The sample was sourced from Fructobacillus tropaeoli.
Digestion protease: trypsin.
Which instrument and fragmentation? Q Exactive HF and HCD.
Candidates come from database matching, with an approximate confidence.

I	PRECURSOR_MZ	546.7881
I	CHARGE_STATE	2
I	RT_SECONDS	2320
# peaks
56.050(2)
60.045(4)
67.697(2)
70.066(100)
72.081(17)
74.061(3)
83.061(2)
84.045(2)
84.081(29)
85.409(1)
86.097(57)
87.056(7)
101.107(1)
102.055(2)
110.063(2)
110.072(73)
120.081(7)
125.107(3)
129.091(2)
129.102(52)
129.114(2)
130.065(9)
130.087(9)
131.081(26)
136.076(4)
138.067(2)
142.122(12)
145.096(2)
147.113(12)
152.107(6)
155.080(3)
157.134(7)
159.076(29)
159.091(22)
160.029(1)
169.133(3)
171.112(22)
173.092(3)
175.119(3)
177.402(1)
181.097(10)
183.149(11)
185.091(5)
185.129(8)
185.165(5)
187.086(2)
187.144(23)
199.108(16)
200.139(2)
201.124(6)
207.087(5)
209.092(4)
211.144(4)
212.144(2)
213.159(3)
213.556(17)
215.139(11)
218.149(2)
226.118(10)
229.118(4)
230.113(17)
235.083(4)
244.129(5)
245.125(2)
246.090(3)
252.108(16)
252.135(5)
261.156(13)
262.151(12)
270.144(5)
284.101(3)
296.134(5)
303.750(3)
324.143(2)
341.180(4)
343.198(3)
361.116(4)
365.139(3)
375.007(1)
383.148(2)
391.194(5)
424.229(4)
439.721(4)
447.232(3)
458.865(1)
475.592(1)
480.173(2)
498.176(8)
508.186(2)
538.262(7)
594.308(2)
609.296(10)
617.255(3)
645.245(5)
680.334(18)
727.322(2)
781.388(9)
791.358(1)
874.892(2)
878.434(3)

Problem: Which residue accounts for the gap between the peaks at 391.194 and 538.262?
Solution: The residue mass of phenylalanine (F) is 147.068, which matches the gap of 147.068.

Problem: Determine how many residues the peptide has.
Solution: The peptide is 10 residues long.

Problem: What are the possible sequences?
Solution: LTPTAAFESR (almost certain, 99%)

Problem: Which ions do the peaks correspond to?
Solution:
60.045,imm S
70.066,imm P
74.061,imm T
84.045,imm E-H2O
86.097,imm L/I
102.055,imm E
120.081,imm F
129.114,imm R
175.119,y1
187.144,a2
215.139,b2
226.118,internal-TAA-H2O
244.129,internal-TAA
245.125,y2-NH3
252.135,internal-PTA-H2O
262.151,y2
270.144,internal-PTA
341.180,internal-PTAA
391.194,y3
439.721,y8²⁺
538.262,y4
609.296,y5
680.334,y6
781.388,y7
878.434,y8
Probably mixed in: HNMDFWNK, 2+, precursor 546.24. Ions: y1 147.113, b2 252.108, y2 261.156, b3 383.148, y3 447.232, b4 498.176, b5 645.245